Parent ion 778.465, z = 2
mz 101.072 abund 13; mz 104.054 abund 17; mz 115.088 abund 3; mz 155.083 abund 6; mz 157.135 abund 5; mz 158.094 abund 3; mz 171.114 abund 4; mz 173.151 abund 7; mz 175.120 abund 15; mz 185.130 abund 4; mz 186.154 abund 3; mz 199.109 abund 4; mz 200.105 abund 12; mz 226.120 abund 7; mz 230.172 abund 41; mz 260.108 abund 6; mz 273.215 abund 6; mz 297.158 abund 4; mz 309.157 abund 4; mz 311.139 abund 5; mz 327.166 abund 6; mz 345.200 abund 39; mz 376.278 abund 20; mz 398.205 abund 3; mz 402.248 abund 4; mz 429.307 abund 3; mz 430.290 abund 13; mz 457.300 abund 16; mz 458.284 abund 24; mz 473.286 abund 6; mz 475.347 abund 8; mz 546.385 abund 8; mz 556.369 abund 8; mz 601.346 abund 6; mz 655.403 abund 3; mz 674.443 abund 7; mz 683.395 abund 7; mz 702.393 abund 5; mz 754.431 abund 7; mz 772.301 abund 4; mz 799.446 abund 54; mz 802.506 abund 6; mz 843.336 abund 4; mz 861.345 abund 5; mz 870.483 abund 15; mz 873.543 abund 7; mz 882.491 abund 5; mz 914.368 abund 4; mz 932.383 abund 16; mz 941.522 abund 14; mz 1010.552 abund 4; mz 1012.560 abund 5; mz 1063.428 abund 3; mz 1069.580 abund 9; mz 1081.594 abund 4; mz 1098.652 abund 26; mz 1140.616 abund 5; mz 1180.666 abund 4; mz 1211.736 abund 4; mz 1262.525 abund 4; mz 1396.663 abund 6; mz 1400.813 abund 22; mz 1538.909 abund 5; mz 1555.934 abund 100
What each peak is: 376.278 (y1 +K(+229.16)) | 475.347 (y2 +V) | 546.385 (y3 +A) | 674.443 (y4 +Q) | 802.506 (y5 +Q) | 873.543 (y6 +A) | 1098.652 (y8 +PQ) | 1211.736 (y9 +L) | 345.200 (b1 +(+229.16)-D) | 458.284 (b2 +L) | 683.395 (b4 +PQ) | 754.431 (b5 +A) | 882.491 (b6 +Q) | 1010.552 (b7 +Q) | 1081.594 (b8 +A) | 1180.666 (b9 +V) | 430.290 (a2) | 655.403 (a4) | 1555.934 (parent) | 297.158 (int PQA) | 101.072 (immonium Q) | 230.172 (cleaved tag)
Peptide call: (+229.16)-DLPQAQQAVK(+229.16)
Estimated probability: 99%
Modified residues: a TMT 6/10/11-plex tag on the N-terminus and a TMT 6/10/11-plex tag on K10; Theoretical neutral mass: 1554.9135 Da; Explained intensity: 51%; Cleavages seen: 8 of 9; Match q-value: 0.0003; From protein: Malate dehydrogenase (mdh, Q0K8F5); Organism: Cupriavidus necator; Observed mass: 1554.915 Da; Residues whose order the peaks leave open: P3-Q4

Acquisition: Taxon: Cupriavidus necator H16. Sample details: strain: H16; material: cells. The protease here was trypsin. Acquired on Q Exactive. These are deconvoluted peaks, so an ion of higher charge, the precursor included, can appear at its 1+ m/z.